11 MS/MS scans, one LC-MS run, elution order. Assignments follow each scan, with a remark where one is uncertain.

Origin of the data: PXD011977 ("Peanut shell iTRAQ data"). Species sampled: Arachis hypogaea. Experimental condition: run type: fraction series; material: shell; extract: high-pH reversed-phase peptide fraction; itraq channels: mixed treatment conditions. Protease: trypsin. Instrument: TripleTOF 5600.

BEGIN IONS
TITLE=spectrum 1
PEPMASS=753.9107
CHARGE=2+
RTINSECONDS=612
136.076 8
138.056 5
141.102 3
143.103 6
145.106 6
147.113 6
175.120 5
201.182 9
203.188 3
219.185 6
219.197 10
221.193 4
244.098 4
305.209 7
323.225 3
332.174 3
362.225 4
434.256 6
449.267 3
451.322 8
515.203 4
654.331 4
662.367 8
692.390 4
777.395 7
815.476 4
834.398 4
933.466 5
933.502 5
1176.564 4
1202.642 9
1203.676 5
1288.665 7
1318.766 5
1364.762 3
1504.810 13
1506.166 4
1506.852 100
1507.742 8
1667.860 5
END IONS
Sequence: [+304.2054]-GSSGVGLTAAVQR [90%]
Mods: an iTRAQ 8-plex tag on the N-terminus
Molecular formula: C56[13C]7H111N20[15N]O21
Theoretical neutral mass: 1505.8469 Da
Error: -26.5 ppm
Bonds covered: 3 of 12
Identified fragments: 175.120 y1 | 815.476 y8 | 449.267 b2 | 692.390 b5 | 1506.852 parent

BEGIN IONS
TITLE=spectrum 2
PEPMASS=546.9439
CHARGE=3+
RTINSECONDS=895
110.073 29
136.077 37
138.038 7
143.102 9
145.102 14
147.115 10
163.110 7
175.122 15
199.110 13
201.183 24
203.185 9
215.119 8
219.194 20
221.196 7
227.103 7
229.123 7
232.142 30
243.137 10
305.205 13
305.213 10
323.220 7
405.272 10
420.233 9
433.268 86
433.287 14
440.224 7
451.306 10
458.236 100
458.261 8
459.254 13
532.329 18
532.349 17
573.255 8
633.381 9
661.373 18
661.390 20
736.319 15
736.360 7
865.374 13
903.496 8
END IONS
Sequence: [+304.2054]-QVEIEYDPEGR [99%]
Mods: an iTRAQ 8-plex tag on the N-terminus
Molecular formula: C64[13C]7H111N18[15N]O25
Theoretical neutral mass: 1637.8204 Da
Error: -6.4 ppm
Bonds covered: 9 of 10
Identified fragments: 175.122 y1 | 232.142 y2 | 458.236 y4 | 573.255 y5 | 736.319 y6 | 865.374 y7 | 433.268 b1 | 532.349 b2 | 661.390 b3 | 903.496 b5 | 440.224 y4-H2O | 405.272 a1 | 633.381 a3 | 199.110 PE-CO internal | 227.103 PE internal | 243.137 EI internal | 136.077 immonium Y | 305.213 cleaved tag

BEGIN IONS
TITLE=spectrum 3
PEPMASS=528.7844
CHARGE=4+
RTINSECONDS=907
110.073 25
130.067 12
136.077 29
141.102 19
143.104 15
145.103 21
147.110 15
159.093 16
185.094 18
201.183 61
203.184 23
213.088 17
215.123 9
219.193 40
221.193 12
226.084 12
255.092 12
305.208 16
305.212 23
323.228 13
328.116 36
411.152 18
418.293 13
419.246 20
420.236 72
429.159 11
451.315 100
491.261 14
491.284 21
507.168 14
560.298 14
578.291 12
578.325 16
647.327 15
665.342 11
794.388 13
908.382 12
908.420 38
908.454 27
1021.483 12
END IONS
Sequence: [+304.2054]-DASSENIVPDDTIK[+304.2054] [90%]
Mods: an iTRAQ 8-plex tag on the N-terminus and an iTRAQ 8-plex tag on K14
Molecular formula: C76[13C]14H150N22[15N]2O33
Theoretical neutral mass: 2111.1208 Da
Error: -5.8 ppm
Bonds covered: 6 of 13
Organism: Arachis hypogaea
Identified fragments: 451.315 y1 | 420.236 b1 | 491.284 b2 | 665.342 b4 | 794.388 b5 | 908.420 b6 | 560.298 b3-H2O | 647.327 b4-H2O | 328.116 PDD internal | 429.159 PDDT internal | 305.212 cleaved tag

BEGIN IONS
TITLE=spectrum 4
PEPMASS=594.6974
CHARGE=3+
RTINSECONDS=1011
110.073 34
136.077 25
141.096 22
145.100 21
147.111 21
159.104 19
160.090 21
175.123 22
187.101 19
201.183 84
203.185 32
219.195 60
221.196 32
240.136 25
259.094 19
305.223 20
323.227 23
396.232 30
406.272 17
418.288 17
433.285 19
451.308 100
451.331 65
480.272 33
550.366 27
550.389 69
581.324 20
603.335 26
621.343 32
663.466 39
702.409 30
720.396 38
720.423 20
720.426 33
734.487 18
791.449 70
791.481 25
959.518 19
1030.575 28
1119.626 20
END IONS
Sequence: [+304.2054]-QSTVAVSAALVK[+304.2054] [90%]
Mods: an iTRAQ 8-plex tag on the N-terminus and an iTRAQ 8-plex tag on K12
Molecular formula: C65[13C]14H140N20[15N]2O23
Theoretical neutral mass: 1781.0872 Da
Error: -9.4 ppm
Bonds covered: 6 of 11
Organism: Arachis hypogaea
Identified fragments: 451.308 y1 | 550.389 y2 | 663.466 y3 | 621.343 b3 | 720.423 b4 | 791.449 b5 | 1119.626 b9 | 603.335 b3-H2O | 702.409 b4-H2O | 1030.575 b8-H2O

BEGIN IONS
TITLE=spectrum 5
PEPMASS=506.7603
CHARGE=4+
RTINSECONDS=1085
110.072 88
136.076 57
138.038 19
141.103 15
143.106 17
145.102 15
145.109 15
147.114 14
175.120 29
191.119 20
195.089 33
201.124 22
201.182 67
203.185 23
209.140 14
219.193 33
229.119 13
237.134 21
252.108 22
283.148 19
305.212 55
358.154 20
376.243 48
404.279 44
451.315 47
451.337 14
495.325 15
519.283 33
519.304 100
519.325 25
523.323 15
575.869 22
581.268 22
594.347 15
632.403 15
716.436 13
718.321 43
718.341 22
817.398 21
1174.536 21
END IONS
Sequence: [+304.2054]-VDIAFYGHVHNYER [99%]
Mods: an iTRAQ 8-plex tag on the N-terminus
Molecular formula: C86[13C]7H134N25[15N]O25
Theoretical neutral mass: 2023.0219 Da
Error: -4.8 ppm
Bonds covered: 8 of 13
Identified fragments: 175.120 y1 | 581.268 y4 | 718.321 y5 | 817.398 y6 | 1174.536 y9 | 404.279 b1 | 519.304 b2 | 632.403 b3 | 358.154 YGH internal | 110.072 immonium H | 136.076 immonium Y | 305.212 cleaved tag

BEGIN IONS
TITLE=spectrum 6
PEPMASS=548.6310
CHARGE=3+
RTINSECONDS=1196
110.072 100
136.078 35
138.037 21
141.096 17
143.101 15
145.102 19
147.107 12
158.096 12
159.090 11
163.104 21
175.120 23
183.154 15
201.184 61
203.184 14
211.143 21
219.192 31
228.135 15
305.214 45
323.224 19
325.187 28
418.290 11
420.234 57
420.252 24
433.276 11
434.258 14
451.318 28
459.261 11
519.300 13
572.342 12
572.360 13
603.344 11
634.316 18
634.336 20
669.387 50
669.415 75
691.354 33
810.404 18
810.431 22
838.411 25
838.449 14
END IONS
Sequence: [+304.2054]-DVDGFHPLNIGR [90%]
Mods: an iTRAQ 8-plex tag on the N-terminus
Molecular formula: C66[13C]7H114N21[15N]O21
Theoretical neutral mass: 1642.8734 Da
Error: -1.4 ppm
Bonds covered: 9 of 11
Identified fragments: 175.120 y1 | 459.261 y4 | 572.360 y5 | 669.415 y6 | 420.234 b1 | 519.300 b2 | 634.336 b3 | 691.354 b4 | 838.411 b5 | 810.431 a5 | 325.187 PLN internal | 110.072 immonium H | 305.214 cleaved tag

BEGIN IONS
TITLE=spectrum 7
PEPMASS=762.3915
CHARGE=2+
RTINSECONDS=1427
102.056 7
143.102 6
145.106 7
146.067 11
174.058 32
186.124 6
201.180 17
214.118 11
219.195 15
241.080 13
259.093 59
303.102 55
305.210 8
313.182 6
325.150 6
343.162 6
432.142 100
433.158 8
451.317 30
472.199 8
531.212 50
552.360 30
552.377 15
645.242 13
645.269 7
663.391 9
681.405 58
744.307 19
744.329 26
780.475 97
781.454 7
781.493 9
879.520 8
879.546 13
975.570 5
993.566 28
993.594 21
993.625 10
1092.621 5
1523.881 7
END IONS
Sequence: [+42.0106]-MEEVNVVETK[+304.2054] [99%]
Mods: acetylation on the N-terminus and an iTRAQ 8-plex tag on K10
Molecular formula: C58[13C]7H110N15[15N]O23S
Theoretical neutral mass: 1522.7856 Da
Error: -11.2 ppm
Bonds covered: 9 of 9
Organism: Arachis hypogaea
Identified fragments: 451.317 y1 | 552.360 y2 | 681.405 y3 | 780.475 y4 | 879.546 y5 | 993.594 y6 | 174.058 b1 | 303.102 b2 | 432.142 b3 | 531.212 b4 | 645.242 b5 | 744.329 b6 | 663.391 y3-H2O | 975.570 y6-H2O | 186.124 VN-CO internal | 214.118 VN internal | 241.080 EE-H2O internal | 259.093 EE internal | 325.150 EVN-H2O internal | 343.162 EVN internal | 472.199 EEVN internal | 102.056 immonium E | 305.210 cleaved tag

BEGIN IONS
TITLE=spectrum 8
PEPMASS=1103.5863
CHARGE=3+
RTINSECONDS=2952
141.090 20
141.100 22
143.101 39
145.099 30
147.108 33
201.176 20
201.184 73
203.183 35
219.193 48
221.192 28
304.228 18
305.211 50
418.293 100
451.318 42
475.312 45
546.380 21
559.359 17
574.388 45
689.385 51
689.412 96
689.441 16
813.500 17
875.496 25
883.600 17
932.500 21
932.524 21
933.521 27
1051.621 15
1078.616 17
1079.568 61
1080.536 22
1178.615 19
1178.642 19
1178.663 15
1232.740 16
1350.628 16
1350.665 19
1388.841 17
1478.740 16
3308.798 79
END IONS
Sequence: [+304.2054]-LGVDWGFVGDQLEAEGVDSFK[+304.2054]K[+304.2054] [99%]
Mods: an iTRAQ 8-plex tag on the N-terminus, an iTRAQ 8-plex tag on K21 and an iTRAQ 8-plex tag on K22
Molecular formula: C130[13C]21H234N35[15N]3O44
Theoretical neutral mass: 3307.7857 Da
Error: -14.7 ppm
Bonds covered: 13 of 21
Organism: Arachis hypogaea
Identified fragments: 451.318 y1 | 559.359 y4^2 | 1232.740 y5 | 1388.841 y7 | 418.293 b1 | 475.312 b2 | 574.388 b3 | 689.412 b4 | 875.496 b5 | 932.524 b6 | 1079.568 b7 | 1178.642 b8 | 1478.740 b11 | 3308.798 parent | 305.211 cleaved tag

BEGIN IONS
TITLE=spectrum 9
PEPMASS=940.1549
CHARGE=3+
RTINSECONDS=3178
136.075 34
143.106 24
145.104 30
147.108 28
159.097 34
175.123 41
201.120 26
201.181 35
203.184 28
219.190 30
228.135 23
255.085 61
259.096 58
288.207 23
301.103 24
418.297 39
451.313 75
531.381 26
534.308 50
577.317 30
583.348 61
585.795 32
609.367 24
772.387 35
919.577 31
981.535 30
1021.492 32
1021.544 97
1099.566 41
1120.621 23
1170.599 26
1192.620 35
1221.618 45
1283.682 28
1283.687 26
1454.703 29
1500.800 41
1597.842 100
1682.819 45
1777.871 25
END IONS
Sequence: [+304.2054]-TQPENFTVPPPWVPFPSTVAFR [60%]
Identified fragments: 1120.621 y10 | 1500.800 y13 | 1597.842 y14 | 1021.544 b6 | 1221.618 b8 | 577.317 PPPWV internal

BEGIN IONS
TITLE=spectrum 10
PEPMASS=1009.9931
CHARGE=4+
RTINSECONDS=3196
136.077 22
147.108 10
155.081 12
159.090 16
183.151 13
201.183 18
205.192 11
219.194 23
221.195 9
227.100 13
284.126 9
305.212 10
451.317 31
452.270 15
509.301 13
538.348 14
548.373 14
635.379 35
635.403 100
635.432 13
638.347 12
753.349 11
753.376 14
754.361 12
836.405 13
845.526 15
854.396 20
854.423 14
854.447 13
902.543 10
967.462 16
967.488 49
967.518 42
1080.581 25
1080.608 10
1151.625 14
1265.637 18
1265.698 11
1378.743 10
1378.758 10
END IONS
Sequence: [+304.2054]-FGENTIIANIDTGVWPESTSFDDTGYGPIPSK[+304.2054] [60%]
Identified fragments: 451.317 y1 | 538.348 y2 | 635.403 y3 | 845.526 y5 | 902.543 y6 | 509.301 b2 | 638.347 b3 | 836.405 b5-NH3 | 136.077 immonium Y | 159.090 immonium W | 305.212 cleaved tag

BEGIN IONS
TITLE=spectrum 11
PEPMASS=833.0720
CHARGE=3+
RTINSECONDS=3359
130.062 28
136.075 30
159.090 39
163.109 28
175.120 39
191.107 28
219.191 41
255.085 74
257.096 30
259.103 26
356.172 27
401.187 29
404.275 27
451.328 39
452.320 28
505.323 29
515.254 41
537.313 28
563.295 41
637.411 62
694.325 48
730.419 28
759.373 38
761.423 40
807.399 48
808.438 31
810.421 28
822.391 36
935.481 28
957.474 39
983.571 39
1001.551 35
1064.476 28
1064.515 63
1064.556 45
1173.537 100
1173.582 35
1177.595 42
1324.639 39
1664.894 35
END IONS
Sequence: [+304.2054]-EEMLQELFPTSELMPGADR [95%]
Mods: an iTRAQ 8-plex tag on the N-terminus
Molecular formula: C101[13C]7H173N26[15N]O36S2
Theoretical neutral mass: 2496.2183 Da
Error: -9.7 ppm
Bonds covered: 9 of 18
Identified fragments: 175.120 y1 | 515.254 y5 | 759.373 y7 | 1173.537 y11 | 563.295 b2 | 694.325 b3 | 935.481 b5 | 1064.515 b6 | 1177.595 b7 | 1324.639 b8